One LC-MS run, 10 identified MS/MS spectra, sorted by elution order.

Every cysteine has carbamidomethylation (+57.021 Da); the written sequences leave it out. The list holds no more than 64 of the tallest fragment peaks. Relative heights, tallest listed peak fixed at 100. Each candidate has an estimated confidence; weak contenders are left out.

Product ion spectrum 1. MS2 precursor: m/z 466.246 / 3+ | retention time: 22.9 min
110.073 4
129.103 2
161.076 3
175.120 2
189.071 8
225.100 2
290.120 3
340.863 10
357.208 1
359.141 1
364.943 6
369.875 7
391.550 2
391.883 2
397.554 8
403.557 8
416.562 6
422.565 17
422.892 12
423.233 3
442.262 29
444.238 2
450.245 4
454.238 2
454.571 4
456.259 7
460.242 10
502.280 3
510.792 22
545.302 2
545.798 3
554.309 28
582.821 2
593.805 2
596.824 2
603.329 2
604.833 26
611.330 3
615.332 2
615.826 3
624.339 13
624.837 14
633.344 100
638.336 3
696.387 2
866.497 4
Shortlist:
  MGTSHGITRPSPR	99%
Monoisotopic mass: 1395.7041 Da | Bonds covered: 8 of 12 | Species: Homo sapiens | Observed mass: 1395.716 Da
Explained peaks:
110.073	imm(H)
161.076	a2
175.120	y1
189.071	b2
225.100	int SH
290.120	b3
357.208	y6^2
359.141	b4-H2O
369.875	y10^3
403.557	y11^3
422.565	y12^3
442.262	y8^2
456.259	y4
460.242	p-H2O^3
502.280	y9-NH3^2
510.792	y9^2
545.302	y10-H2O^2
545.798	y10-NH3^2
554.309	y10^2
604.833	y11^2
624.339	y12-H2O^2
624.837	y12-NH3^2
633.344	y12^2
696.387	y6-NH3
866.497	y8-NH3

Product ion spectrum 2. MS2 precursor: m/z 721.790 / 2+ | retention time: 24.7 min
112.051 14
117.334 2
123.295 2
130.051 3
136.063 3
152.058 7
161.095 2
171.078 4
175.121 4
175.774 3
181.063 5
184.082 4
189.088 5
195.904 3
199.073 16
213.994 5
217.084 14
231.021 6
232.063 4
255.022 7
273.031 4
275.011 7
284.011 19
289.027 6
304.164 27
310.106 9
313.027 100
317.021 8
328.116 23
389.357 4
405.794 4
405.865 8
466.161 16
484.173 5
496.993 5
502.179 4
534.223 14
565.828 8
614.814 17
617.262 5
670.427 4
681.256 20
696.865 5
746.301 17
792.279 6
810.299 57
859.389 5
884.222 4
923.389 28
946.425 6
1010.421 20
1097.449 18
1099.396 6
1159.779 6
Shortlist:
  ESESSLEM(+15.99)DDER	99%
Monoisotopic mass: 1441.5515 Da | Bonds covered: 9 of 11 | Species: Homo sapiens | Observed mass: 1441.565 Da
Explained peaks:
175.121	y1
189.088	a2
199.073	b2-H2O
217.084	b2
304.164	y2
328.116	b3-H2O
502.179	b5-H2O
534.223	y4
617.262	y5-CH4SO
681.256	y5
746.301	y6-CH4SO
810.299	y6
859.389	y7-CH4SO
923.389	y7
946.425	y8-CH4SO
1010.421	y8
1097.449	y9

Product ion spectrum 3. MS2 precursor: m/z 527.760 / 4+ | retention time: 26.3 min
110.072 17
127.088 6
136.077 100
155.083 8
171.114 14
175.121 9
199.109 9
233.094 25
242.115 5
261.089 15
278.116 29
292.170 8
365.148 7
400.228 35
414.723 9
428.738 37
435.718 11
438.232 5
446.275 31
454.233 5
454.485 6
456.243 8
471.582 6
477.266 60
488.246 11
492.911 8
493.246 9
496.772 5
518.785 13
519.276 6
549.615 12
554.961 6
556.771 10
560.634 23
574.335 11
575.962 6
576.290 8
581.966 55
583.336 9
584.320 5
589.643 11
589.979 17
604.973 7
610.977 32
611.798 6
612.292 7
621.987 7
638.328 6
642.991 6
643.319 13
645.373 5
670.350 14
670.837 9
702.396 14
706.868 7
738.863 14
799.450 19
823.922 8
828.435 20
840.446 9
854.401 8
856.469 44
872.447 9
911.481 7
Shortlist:
  YNSPGLHVQHM(+15.99)GTSHGITR	99%
Monoisotopic mass: 2107.0018 Da | Bonds covered: 10 of 18 | Species: Homo sapiens | Observed mass: 2107.011 Da
Explained peaks:
110.072	imm(H)
127.088	int PG-CO
136.077	imm(Y)
155.083	int PG
171.114	int GL
175.121	y1
242.115	int SPG
261.089	b2-NH3
278.116	b2
292.170	y5^2
365.148	b3
414.723	y8^2
446.275	y4
456.243	y9-CH4SO^2
488.246	y9^2
492.911	y13^3
493.246	y13^3 M+1
549.615	y15^3
556.771	y10^2
581.966	y16^3
583.336	y5
610.977	y17^3
611.798	y11-H2O^2
612.292	y11-NH3^2
706.868	y13-CH4SO^2
738.863	y13^2
823.922	y15^2
828.435	y8
840.446	y16-CH4SO^2
872.447	y16^2
911.481	y9-CH4SO

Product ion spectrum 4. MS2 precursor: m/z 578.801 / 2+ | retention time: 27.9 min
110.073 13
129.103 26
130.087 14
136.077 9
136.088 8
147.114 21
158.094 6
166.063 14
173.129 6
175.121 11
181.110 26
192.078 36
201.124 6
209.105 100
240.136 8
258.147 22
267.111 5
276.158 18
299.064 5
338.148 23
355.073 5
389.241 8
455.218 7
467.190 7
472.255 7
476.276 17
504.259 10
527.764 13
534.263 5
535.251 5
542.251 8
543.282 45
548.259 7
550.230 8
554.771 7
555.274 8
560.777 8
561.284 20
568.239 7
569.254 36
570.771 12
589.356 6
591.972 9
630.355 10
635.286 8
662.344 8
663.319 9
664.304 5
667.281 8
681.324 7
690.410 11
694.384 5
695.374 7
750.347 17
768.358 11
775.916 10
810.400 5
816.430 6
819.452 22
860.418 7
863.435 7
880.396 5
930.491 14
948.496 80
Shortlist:
  AHEETISIEK	99%
Monoisotopic mass: 1155.5772 Da | Bonds covered: 9 of 9 | Species: Homo sapiens | Observed mass: 1155.587 Da
Explained peaks:
110.073	imm(H)
129.103	y1-H2O
130.087	y1-NH3
147.114	y1
173.129	int IS-CO
181.110	a2
201.124	int IS
209.105	b2
258.147	y2-H2O
267.111	int HE
276.158	y2
338.148	b3
389.241	y3
467.190	b4
476.276	y4
543.282	y9^2
550.230	b5-H2O
568.239	b5
589.356	y5
663.319	b6-H2O
681.324	b6
690.410	y6
750.347	b7-H2O
768.358	b7
819.452	y7
863.435	b8-H2O
930.491	y8-H2O
948.496	y8

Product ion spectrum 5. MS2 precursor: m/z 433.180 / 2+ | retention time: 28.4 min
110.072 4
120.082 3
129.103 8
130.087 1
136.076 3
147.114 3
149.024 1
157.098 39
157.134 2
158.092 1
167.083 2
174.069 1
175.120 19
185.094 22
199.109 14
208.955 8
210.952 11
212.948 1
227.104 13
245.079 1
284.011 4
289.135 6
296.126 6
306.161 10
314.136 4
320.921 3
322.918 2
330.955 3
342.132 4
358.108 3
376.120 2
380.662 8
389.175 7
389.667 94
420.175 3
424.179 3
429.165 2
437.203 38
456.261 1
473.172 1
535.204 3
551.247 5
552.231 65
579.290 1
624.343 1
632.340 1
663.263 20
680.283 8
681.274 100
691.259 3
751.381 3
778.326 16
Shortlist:
  SPEN(+0.98)MMR	90%
Monoisotopic mass: 864.3470 Da | Bonds covered: 6 of 6 | Species: Homo sapiens | Observed mass: 864.345 Da
Explained peaks:
157.098	a2
158.092	y1-NH3
167.083	b2-H2O
175.120	y1
185.094	b2
199.109	int PE-CO
227.104	int PE
245.079	int EN(+0.98)
289.135	y2-NH3
296.126	b3-H2O
306.161	y2
314.136	b3
342.132	int PEN(+0.98)
358.108	int EN(+0.98)M-H2O
376.120	int EN(+0.98)M
380.662	y6-H2O^2
389.667	y6^2
420.175	y3-NH3
424.179	p-H2O^2
429.165	b4
437.203	y3
473.172	int PEN(+0.98)M
535.204	y4-NH3
552.231	y4
663.263	y5-H2O
681.274	y5
778.326	y6

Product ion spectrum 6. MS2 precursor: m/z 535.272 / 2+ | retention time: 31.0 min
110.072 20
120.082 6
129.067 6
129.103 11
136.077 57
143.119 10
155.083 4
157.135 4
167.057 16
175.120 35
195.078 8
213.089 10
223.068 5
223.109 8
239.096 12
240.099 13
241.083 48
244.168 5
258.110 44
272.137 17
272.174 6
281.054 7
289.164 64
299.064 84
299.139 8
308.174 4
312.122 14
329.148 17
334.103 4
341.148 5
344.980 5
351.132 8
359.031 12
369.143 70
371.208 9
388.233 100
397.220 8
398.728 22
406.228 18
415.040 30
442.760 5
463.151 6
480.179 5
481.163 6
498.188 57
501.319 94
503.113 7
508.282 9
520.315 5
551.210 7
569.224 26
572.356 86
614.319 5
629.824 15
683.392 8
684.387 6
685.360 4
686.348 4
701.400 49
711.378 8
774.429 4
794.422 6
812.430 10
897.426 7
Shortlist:
  (-17.03)-QEQEALVNR	99%
Monoisotopic mass: 1068.5200 Da | Bonds covered: 7 of 8 | Species: Homo sapiens | Observed mass: 1068.529 Da
Explained peaks:
175.120	y1
213.089	a2
240.099	int EQ-H2O
241.083	b2
258.110	int EQ
272.137	y2-NH3
289.164	y2
329.148	int QEA
341.148	a3
351.132	b3-H2O
369.143	b3
371.208	y3-NH3
388.233	y3
406.228	y7-H2O^2
480.179	b4-H2O
481.163	b4-NH3
498.188	b4
501.319	y4
551.210	b5-H2O
569.224	b5
572.356	y5
683.392	y6-H2O
701.400	y6
812.430	y7-NH3

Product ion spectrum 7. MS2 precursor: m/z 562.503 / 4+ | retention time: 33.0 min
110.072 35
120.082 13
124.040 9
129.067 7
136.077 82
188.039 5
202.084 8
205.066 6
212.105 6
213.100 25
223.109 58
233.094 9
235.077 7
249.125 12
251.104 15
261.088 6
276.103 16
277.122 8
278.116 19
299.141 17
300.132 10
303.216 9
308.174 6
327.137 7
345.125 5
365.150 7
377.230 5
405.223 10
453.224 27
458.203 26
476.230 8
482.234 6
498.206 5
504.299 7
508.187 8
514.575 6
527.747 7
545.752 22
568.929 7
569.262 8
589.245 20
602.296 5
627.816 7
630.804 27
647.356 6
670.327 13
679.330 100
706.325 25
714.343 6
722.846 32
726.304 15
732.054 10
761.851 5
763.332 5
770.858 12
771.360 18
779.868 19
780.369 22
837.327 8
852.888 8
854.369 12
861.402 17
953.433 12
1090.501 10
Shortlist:
  AGM(+15.99)SYYNSPGLHVQHMGTSHG	99%
Monoisotopic mass: 2245.9633 Da | Bonds covered: 16 of 20 | Species: Homo sapiens | Observed mass: 2245.983 Da
Explained peaks:
110.072	imm(H)
129.067	b2
136.077	imm(Y)
202.084	int NS
205.066	int GM(+15.99)
212.105	b3-CH4SO
213.100	y2
223.109	int SY-CO
233.094	int SY-H2O
235.077	int M(+15.99)S
251.104	int SY
276.103	b3
278.116	int YN
299.141	int YY-CO
300.132	y3
308.174	int GLH
327.137	int YY
345.125	b4-H2O
365.150	int YNS
453.224	y13^3
458.203	y5
482.234	y14^3
504.299	int PGLHV
508.187	b5-H2O
545.752	y10^2
589.245	y6
602.296	y11^2
630.804	y12^2
670.327	y13-H2O^2
679.330	y13^2
722.846	y14^2
726.304	y7
770.858	y15-H2O^2
771.360	y15-NH3^2
779.868	y15^2
780.369	y15^2 M+1
852.888	y16-NH3^2
854.369	y8
861.402	y16^2
953.433	y9
1090.501	y10

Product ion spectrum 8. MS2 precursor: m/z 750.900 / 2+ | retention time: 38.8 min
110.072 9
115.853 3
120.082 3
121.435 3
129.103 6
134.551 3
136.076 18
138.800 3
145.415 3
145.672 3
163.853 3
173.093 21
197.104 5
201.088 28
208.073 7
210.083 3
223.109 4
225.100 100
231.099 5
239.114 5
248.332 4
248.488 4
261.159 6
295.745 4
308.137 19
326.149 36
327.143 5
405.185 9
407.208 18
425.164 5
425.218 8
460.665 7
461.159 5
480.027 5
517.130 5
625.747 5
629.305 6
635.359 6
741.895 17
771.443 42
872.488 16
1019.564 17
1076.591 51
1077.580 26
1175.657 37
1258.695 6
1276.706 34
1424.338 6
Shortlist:
  SHTVGFTPPTSLTR	90%
Monoisotopic mass: 1499.7732 Da | Bonds covered: 6 of 13 | Species: Homo sapiens | Observed mass: 1499.785 Da
Explained peaks:
110.072	imm(H)
120.082	imm(F)
197.104	a2
225.100	b2
239.114	int HT
308.137	b3-H2O
326.149	b3
407.208	b4-H2O
425.218	b4
629.305	b6
741.895	p-H2O^2
771.443	y7
872.488	y8
1019.564	y9
1076.591	y10
1175.657	y11
1258.695	y12-H2O
1276.706	y12

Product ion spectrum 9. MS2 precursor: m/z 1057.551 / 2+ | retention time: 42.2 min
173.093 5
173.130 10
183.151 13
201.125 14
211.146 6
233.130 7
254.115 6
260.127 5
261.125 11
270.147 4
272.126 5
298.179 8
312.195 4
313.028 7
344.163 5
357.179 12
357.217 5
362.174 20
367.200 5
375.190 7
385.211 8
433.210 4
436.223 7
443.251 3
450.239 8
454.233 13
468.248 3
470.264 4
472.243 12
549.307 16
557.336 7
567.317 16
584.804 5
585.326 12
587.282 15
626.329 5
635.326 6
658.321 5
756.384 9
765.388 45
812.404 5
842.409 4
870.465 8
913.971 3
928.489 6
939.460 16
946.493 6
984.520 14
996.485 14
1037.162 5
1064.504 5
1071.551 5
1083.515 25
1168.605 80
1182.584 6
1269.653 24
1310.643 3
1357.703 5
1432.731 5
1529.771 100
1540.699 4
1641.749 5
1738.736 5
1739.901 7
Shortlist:
  TVSSPIPYTPSPSSSRPISPG	99%
Monoisotopic mass: 2113.0691 Da | Bonds covered: 13 of 20 | Species: Homo sapiens | Observed mass: 2113.087 Da
Explained peaks:
173.093	y2
173.130	a2
183.151	int PI-CO
201.125	b2
211.146	int PI
233.130	int PY-CO
254.115	int SSP-H2O
260.127	y3
261.125	int PY
270.147	b3-H2O
272.126	int SSP
298.179	int SPI
344.163	int PYT-H2O
357.179	b4-H2O
362.174	int PYT
375.190	b4
385.211	int SSPI
454.233	b5-H2O
470.264	y5
472.243	b5
557.336	a6
567.317	b6-H2O
584.804	y12^2
585.326	b6
626.329	y13-H2O^2
635.326	y13^2
756.384	y15-H2O^2
765.388	y15^2
870.465	y17^2
913.971	y18^2
928.489	b9-H2O
946.493	b9
984.520	y10
1071.551	y11
1168.605	y12
1269.653	y13
1432.731	y14
1529.771	y15
1739.901	y17

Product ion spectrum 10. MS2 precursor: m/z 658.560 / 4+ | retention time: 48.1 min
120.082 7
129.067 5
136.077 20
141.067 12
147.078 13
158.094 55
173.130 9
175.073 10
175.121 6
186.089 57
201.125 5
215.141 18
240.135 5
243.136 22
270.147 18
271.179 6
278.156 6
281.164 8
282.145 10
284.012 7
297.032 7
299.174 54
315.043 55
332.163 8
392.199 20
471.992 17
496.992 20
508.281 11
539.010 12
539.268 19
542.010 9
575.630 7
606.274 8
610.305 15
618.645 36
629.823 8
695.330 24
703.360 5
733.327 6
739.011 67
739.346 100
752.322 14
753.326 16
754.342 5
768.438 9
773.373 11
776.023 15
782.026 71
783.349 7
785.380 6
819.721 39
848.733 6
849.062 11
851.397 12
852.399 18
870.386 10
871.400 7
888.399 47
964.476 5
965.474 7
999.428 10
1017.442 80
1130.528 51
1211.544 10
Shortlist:
  SSLEMDDERYFNEMSAQGLRPR	99%
Monoisotopic mass: 2630.1853 Da | Bonds covered: 11 of 21 | Species: Homo sapiens | Observed mass: 2630.211 Da
Explained peaks:
120.082	imm(F)
136.077	imm(Y)
147.078	a2
158.094	y1-NH3
175.073	b2
175.121	y1
270.147	b3-H2O
299.174	int QGL
508.281	y9^2
575.630	y14^3
618.645	y15^3
629.823	y11^2
695.330	y17^3
703.360	y12^2
739.011	y18^3
739.346	y18^3 M+1
782.026	y19^3
819.721	y20^3
848.733	y21^3
849.062	y21^3 M+1

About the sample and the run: Source organism: Homo sapiens. Precursors were fragmented using HCD.